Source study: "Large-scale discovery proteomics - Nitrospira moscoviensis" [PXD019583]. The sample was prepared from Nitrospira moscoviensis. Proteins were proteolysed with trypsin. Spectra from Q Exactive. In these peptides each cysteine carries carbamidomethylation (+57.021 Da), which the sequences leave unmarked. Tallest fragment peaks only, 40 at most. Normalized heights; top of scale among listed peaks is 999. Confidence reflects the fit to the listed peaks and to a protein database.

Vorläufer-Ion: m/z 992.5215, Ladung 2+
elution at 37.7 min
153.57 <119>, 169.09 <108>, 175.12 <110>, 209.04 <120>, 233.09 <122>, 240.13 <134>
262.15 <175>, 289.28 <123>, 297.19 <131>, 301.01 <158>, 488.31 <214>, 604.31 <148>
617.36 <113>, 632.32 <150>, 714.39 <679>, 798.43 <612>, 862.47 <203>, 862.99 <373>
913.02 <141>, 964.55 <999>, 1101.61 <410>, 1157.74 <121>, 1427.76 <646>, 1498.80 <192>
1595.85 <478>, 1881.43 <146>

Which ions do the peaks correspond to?
175.12 is y1, 262.15 is y2, 488.31 is y4, 617.36 is y5, 964.55 is y8, 1101.61 is y9, 1427.76 is y12, 714.39 is y12(2+), 1498.80 is y13, 1595.85 is y14, 798.43 is y14(2+), 862.47 is y15(2+), 233.09 is a2, 169.09 is PA internal, 297.19 is KPA internal

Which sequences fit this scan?
MEKPAPTQHPIHELLSR (0.99)

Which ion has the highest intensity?
For m/z 964.55, the assignment is y8: the last 8 residues (PIHELLSR), charge 1+.

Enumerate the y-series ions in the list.
y1, y2, y4, y5, y8, y9, y12, y13, y14 and y15.

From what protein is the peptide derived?
Nitroreductase (NITMOv2_0027, A0A0K2G684), residues 1 to 17.

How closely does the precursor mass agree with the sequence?
Taking 992.5253 as the calculated m/z, the error equals -3.8 ppm.